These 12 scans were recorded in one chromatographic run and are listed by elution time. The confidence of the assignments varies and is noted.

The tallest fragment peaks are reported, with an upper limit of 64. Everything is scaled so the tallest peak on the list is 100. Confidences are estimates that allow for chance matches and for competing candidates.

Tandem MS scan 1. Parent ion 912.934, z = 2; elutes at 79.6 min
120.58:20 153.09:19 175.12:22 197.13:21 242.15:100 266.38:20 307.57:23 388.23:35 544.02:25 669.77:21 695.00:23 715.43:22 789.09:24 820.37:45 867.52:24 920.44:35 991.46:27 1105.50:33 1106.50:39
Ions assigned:
  175.12 y1
  388.23 y4
  820.37 y8
  1105.50 y11
  242.15 b3
  1106.50 y11 M+1
Candidates, best first:
#1 GALQGYQDAVC(cam)SGQAAAR via the M+2 peak [very likely, 90%]
Matched intensity: 47%; Neutral mass: 1823.853 Da (M+2 peak)

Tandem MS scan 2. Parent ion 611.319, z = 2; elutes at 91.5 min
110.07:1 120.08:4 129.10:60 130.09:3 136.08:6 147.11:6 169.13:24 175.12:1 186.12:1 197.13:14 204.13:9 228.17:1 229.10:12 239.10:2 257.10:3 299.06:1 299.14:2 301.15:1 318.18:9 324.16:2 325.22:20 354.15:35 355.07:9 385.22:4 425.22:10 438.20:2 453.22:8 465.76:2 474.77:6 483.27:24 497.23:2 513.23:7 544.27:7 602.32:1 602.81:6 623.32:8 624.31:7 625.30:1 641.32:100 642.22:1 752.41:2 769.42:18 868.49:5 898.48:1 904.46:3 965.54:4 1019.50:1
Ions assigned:
  147.11 y1
  204.13 y2
  318.18 y3
  544.27 y5
  641.32 y6
  769.42 y7
  385.22 y7^2
  868.49 y8
  965.54 y9
  483.27 y9^2
  257.10 b2
  354.15 b3
  453.22 b4
  904.46 b8
  129.10 y1-18
  130.09 y1-17
  186.12 y2-18
  301.15 y3-17
  623.32 y6-18
  474.77 y9-17^2
  229.10 a2
  425.22 a4
  602.32 precursor-18^2
  602.81 precursor-17^2
  169.13 int. PV-28
  197.13 int. PV
  228.17 int. VK
  324.16 int. PPE
  325.22 int. PVK
  438.20 int. PPEN
Candidates, best first:
#1 C(pyrocam)LPVKPPENGK [likely, 75%]
Neutral mass: 1220.623 Da

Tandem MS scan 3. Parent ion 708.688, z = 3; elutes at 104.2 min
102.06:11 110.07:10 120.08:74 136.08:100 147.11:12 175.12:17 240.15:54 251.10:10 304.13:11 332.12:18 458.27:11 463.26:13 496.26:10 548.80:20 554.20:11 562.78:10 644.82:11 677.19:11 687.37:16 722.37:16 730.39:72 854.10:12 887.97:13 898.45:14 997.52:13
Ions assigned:
  175.12 y1
  898.45 y8
  997.52 y9
  548.80 y10^2
  730.39 y13^2
  332.12 b3-18
  102.06 a1
  251.10 int. YS
  463.26 int. SYIV
  110.07 Imm-H
  136.08 Imm-Y
Candidates, best first:
#1 EGYSNISYIVVNHQGISSR via the M+1 peak [likely, 75%]
#2 EGYSN(deam)ISYIVVNHQGISSR [long shot, 15%]
Taxon: Macaca mulatta; Neutral mass: 2123.042 Da (M+1 peak)

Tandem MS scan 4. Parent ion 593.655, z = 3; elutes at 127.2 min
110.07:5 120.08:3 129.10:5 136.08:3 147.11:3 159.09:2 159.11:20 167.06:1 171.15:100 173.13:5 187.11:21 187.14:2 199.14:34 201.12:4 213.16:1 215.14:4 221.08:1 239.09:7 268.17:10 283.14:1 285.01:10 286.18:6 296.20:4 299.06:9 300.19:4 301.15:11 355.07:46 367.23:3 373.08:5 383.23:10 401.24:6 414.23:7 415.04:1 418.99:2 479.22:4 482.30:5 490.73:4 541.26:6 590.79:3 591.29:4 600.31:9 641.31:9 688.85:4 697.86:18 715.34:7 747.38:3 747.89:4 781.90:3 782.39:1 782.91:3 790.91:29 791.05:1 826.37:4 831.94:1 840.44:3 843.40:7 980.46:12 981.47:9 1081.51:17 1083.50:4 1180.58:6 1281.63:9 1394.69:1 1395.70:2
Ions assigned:
  147.11 y1
  301.15 y3
  414.23 y4
  600.31 y5
  715.34 y6
  843.40 y7
  980.46 y8
  490.73 y8^2
  1081.51 y9
  541.26 y9^2
  1180.58 y10
  590.79 y10^2
  1281.63 y11
  641.31 y11^2
  1394.69 y12
  697.86 y12^2
  747.38 y13^2
  790.91 y14^2
  840.44 y15^2
  199.14 b2
  286.18 b3
  129.10 y1-18
  187.11 y2-17
  283.14 y3-18
  826.37 y7-17
  688.85 y12-18^2
  781.90 y14-18^2
  782.39 y14-17^2
  831.94 y15-17^2
  268.17 b3-18
  367.23 b4-18
  171.15 a2
  173.13 int. TV-28
  187.14 int. LT-28
  201.12 int. TV
  213.16 int. VL
  215.14 int. LT
  300.19 int. SVL
  401.24 int. SVLT
  110.07 Imm-H
  159.09 Imm-W
  591.29 y10^2 M+1
  747.89 y13^2 M+1
  1395.70 y12 M+1
Candidates, best first:
#1 VVSVLTVTHQDWLN(-nh3)GK [toss-up, 55%]
Neutral mass: 1777.943 Da

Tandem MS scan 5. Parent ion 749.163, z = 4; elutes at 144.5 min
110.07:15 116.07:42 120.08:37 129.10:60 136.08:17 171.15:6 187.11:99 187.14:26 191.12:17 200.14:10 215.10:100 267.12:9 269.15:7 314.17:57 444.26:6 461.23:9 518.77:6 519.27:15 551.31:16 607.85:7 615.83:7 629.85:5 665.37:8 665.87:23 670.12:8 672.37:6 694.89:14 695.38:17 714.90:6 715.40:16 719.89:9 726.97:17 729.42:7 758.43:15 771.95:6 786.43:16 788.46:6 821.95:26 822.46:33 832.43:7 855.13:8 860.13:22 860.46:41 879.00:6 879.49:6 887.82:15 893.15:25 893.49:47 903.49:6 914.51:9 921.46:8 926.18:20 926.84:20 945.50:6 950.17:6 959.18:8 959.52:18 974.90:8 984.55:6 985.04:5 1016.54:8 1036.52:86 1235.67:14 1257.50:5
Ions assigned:
  116.07 y1
  187.11 y2
  1036.52 y9
  518.77 y9^2
  1235.67 y11
  832.43 y15^2
  945.50 y17^2
  860.13 y23^3
  893.15 y24^3
  670.12 y24^4
  926.18 y25^3
  694.89 y25^4
  215.10 b2
  314.17 b3
  551.31 b10^2
  607.85 b11^2
  786.43 b14^2
  821.95 b15^2
  959.18 b26^3
  921.46 y8-18
  461.23 y8-18^2
  665.87 y12-18^2
  200.14 int. AK
  110.07 Imm-H
  519.27 y9^2 M+1
  822.46 b15^2 M+1
  860.46 y23^3 M+1
  893.49 y24^3 M+1
  959.52 b26^3 M+1
Candidates, best first:
#1 DVVVGQRPLHLLEDAIAKPELRPC(cam)PAP via the M+3 peak [very likely, 90%]
Matched intensity: 66%; Taxon: Macaca mulatta; Neutral mass: 2992.623 Da (M+3 peak)

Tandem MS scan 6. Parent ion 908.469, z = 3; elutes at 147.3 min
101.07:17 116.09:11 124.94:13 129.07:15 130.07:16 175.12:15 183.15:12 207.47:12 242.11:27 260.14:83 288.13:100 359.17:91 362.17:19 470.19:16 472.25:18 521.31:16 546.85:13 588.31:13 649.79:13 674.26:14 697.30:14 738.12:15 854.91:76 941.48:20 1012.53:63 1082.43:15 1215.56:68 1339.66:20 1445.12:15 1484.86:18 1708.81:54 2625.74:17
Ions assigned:
  941.48 y8
  1012.53 y9
  1708.81 y15
  854.91 y15^2
  288.13 b2
  359.17 b3
  472.25 b4
  260.14 a2
  470.19 int. PEQD
  101.07 Imm-Q
Candidates, best first:
#1 TWALATAVSIPEQDNIAC(cam)TSPHVLK via the M+1 peak [very likely, 90%]
Matched intensity: 58%; Taxon: Macaca mulatta; Neutral mass: 2722.385 Da (M+1 peak)

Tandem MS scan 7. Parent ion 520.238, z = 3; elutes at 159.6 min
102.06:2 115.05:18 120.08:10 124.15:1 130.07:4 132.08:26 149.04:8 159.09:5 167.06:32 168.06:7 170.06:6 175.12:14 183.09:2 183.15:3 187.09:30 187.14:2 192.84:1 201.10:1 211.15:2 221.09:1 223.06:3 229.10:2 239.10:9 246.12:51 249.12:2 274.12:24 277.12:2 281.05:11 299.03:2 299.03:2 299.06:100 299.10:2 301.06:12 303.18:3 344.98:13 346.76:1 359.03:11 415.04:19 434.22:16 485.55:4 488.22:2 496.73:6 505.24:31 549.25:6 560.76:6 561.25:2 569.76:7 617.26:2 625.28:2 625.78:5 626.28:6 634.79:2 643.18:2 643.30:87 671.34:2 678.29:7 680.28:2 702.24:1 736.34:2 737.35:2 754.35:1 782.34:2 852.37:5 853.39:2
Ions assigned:
  175.12 y1
  303.18 y2
  434.22 y3
  549.25 y4
  678.29 y5
  569.76 y9^2
  643.30 y10^2
  736.34 y11^2
  274.12 b2
  782.34 b6
  560.76 y9-18^2
  561.25 y9-17^2
  634.79 y10-17^2
  246.12 a2
  754.35 a6
  102.06 Imm-E
  120.08 Imm-F
  159.09 Imm-W
Candidates, best first:
#1 SWFEPLVEDMQR with a sodium ion in place of a proton (+21.982 Da); the site is not settled [very likely, 90%]
Neutral mass: 1557.692 Da

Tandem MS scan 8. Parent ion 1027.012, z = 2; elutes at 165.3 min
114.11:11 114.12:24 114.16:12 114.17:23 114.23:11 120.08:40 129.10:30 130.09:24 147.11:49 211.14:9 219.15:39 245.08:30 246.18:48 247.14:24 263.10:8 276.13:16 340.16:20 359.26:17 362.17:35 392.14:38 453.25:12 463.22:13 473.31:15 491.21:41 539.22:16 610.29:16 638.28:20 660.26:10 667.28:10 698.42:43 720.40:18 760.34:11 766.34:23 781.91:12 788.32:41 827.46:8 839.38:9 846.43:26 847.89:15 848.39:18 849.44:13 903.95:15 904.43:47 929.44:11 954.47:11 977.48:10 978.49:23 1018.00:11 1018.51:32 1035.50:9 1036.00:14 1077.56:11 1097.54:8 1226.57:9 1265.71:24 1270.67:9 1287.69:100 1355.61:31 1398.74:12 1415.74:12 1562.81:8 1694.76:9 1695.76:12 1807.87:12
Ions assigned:
  147.11 y1
  246.18 y2
  359.26 y3
  473.31 y4
  698.42 y6
  827.46 y7
  978.49 y8
  1077.56 y9
  1287.69 y11
  1415.74 y12
  1562.81 y13
  781.91 y13^2
  846.43 y14^2
  903.95 y15^2
  977.48 y16^2
  247.14 b2
  362.17 b3
  491.21 b4
  638.28 b5
  766.34 b6
  1226.57 b10
  1355.61 b11
  1694.76 b14
  1807.87 b15
  129.10 y1-18
  130.09 y1-17
  1270.67 y11-17
  1398.74 y12-17
  219.15 a2
  463.22 a4
  610.29 a5
  1018.00 precursor-18^2
  1018.51 precursor-17^2
  211.14 int. PL
  245.08 int. DE
  263.10 int. FD
  276.13 int. FQ
  340.16 int. PQN
  392.14 int. FDE
  453.25 int. PQNL
  539.22 int. FDEF
  120.08 Imm-F
  1695.76 b14 M+1
Candidates, best first:
#1 VFDEFQPLVEEPQNLVK + a sodium ion in place of a proton (+21.982 Da) (site open) [very likely, 90%]
Neutral mass: 2052.009 Da

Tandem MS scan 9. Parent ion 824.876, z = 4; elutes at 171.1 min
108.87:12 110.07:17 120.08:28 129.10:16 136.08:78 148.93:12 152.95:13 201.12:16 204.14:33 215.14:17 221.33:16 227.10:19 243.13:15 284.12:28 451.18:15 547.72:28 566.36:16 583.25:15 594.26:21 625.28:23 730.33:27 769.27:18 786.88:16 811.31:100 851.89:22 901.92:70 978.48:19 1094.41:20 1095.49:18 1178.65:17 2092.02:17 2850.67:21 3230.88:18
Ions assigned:
  204.14 y2
  730.33 y12^2
  786.88 y13^2
  901.92 y15^2
  811.31 b7
  1094.41 b10
  547.72 b10^2
  129.10 y1-18
  215.14 int. LT
  227.10 int. PE
  243.13 int. EI
  284.12 int. PEG
  110.07 Imm-H
  120.08 Imm-F
Candidates, best first:
#1 DGNC(cam)HNLPEGVADLTEIDVNVQDHFWDGK via the M+2 peak [toss-up, 60%]
Neutral mass: 3295.475 Da (M+2 peak)

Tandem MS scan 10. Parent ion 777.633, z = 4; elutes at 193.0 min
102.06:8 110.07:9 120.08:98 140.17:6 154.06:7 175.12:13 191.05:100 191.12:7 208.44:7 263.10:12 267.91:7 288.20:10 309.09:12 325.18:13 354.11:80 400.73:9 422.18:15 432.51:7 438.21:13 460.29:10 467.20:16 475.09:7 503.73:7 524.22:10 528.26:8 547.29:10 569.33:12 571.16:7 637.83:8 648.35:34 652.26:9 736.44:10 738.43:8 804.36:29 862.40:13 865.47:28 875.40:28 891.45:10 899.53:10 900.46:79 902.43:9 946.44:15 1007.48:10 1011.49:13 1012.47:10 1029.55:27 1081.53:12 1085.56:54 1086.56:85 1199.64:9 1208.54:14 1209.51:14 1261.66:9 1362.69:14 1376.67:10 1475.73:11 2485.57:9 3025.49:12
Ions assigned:
  175.12 y1
  547.29 y5
  648.35 y6
  1011.49 y9
  1261.66 y11
  1376.67 y12
  1475.73 y13
  900.46 y16^2
  528.26 b4
  804.36 b6
  875.40 b7
  438.21 b7^2
  946.44 b8
  1208.54 b10
  891.45 y16-18^2
  325.18 int. PLN
  102.06 Imm-E
  110.07 Imm-H
  120.08 Imm-F
Candidates, best first:
#1 HNLYFEAAFDVPLNVDHITFDTPFAGR via the M+1 peak [near certain, 99%]
Matched intensity: 38%; Neutral mass: 3106.503 Da (M+1 peak)

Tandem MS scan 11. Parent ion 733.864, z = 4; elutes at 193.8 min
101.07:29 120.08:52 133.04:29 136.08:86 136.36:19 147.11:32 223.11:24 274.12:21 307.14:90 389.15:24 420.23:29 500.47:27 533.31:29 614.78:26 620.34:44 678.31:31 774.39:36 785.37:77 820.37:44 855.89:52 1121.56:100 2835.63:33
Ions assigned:
  147.11 y1
  307.14 y2
  420.23 y3
  533.31 y4
  620.34 y5
  1121.56 y9
  678.31 b11^2
  820.37 b14^2
  855.89 b15^2
  274.12 int. IC(cam)
  101.07 Imm-Q
  120.08 Imm-F
  133.04 Imm-C(cam)
Candidates, best first:
#1 HQNTFLHDSFQNVAAVC(cam)DLLSIIC(cam)K via the M+2 peak [very likely, 90%]
Matched intensity: 62%; Neutral mass: 2931.427 Da (M+2 peak)

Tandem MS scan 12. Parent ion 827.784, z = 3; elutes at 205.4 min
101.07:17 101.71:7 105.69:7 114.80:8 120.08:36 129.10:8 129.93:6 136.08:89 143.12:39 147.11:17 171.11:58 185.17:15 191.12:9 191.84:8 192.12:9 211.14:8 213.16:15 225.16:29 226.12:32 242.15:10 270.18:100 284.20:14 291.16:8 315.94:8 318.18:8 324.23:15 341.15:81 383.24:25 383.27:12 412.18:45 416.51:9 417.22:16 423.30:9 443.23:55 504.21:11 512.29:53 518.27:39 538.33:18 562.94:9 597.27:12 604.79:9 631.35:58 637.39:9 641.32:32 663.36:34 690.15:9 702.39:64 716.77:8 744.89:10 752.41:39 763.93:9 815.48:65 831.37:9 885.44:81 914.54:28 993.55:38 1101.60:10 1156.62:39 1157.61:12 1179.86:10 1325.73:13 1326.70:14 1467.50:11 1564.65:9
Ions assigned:
  417.22 y3
  518.27 y4
  631.35 y5
  702.39 y6
  815.48 y7
  914.54 y8
  1325.73 y12
  663.36 y12^2
  744.89 y13^2
  211.14 b2
  324.23 b3
  423.30 b4
  538.33 b5
  637.39 b6
  752.41 b7
  993.55 b9
  1156.62 b10
  284.20 int. AVL
  341.15 int. PQD
  412.18 int. PQDA
  504.21 int. YPQD
  101.07 Imm-Q
  136.08 Imm-Y
Candidates, best first:
#1 PLLVDVDLQYPQDAVLALTQNR [near certain, 99%]
Matched intensity: 48%; Neutral mass: 2480.330 Da

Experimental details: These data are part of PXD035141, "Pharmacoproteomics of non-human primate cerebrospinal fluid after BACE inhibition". Species of origin: Macaca mulatta. Sample conditions: material: cerebrospinal fluid. The proteins were cleaved with trypsin. Note that the data were acquired on Q Exactive with HCD fragmentation.